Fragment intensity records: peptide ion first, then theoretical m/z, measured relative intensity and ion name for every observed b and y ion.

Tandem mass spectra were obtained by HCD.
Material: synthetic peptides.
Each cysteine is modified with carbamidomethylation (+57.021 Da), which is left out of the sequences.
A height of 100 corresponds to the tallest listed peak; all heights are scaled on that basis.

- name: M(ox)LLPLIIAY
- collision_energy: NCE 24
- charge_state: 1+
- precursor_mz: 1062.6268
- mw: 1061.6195
ProductMz	height %	Ion
261.1267	10	b(2)
366.2024	1	y(3)
374.2108	30	b(3)
471.2636	5	b(4)
479.2864	1	y(4)
584.3477	35	b(5)
689.4232	97	y(6)
697.4317	100	b(6)
802.5073	9	y(7)
810.5157	90	b(7)
881.5529	64	b(8)
//

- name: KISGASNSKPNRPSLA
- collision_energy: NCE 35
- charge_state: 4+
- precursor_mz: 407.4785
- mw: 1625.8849
ProductMz	height %	Ion
203.1390	5	y(2)
242.1863	10	b(2)
272.6581	2	b(6)²⁺
329.1876	5	y(6)²⁺
329.2183	4	b(3)
373.1956	1	b(8)²⁺
377.7140	13	y(7)²⁺
386.2398	56	b(4)
414.2301	3	b(12)³⁺
414.5581	1	y(12)³⁺
437.2431	1	b(9)²⁺
441.7614	14	y(8)²⁺
457.2769	36	b(5)
475.5917	11	b(14)³⁺
485.2774	15	y(9)²⁺
513.2864	2	b(15)³⁺
542.2989	23	y(10)²⁺
543.3250	6	y(5)
544.3090	6	b(6)
585.8149	17	y(11)²⁺
621.3335	2	y(12)²⁺
649.8442	2	y(13)²⁺
657.3679	5	y(6)
658.3519	4	b(7)
712.8839	3	b(14)²⁺
745.3839	2	b(8)
754.4206	100	y(7)
882.5156	3	y(8)
969.5476	3	y(9)
970.5316	1	b(10)
//

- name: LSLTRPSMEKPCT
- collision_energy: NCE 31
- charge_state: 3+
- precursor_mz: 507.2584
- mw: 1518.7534
ProductMz	height %	Ion
120.0655	1	y(1)
201.1234	14	b(2)
280.0962	6	y(2)
377.1489	49	y(3)
475.2095	1	y(8)²⁺
505.2439	4	y(4)
553.2601	4	y(9)²⁺
571.3562	1	b(5)
603.7839	26	y(10)²⁺
634.2865	2	y(5)
660.3259	60	y(11)²⁺
703.8420	100	y(12)²⁺
765.3270	1	y(6)
852.3590	1	y(7)
949.4117	4	y(8)
1105.5128	1	y(9)
1206.5605	1	y(10)
//

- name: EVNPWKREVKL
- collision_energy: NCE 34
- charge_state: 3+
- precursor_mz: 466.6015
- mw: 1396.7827
ProductMz	height %	Ion
132.1019	15	y(1)
229.1183	11	b(2)
260.1969	19	y(2)
322.7081	3	y(5)²⁺
343.1612	1	b(3)
359.2653	5	y(3)
386.7556	7	y(6)²⁺
455.7483	2	b(7)²⁺
479.7953	21	y(7)²⁺
528.3217	100	y(8)²⁺
569.8038	4	b(9)²⁺
585.3431	30	y(9)²⁺
633.8513	20	b(10)²⁺
644.4090	7	y(5)
772.5040	19	y(6)
910.4894	5	b(7)
958.5833	15	y(7)
1055.6360	4	y(8)
//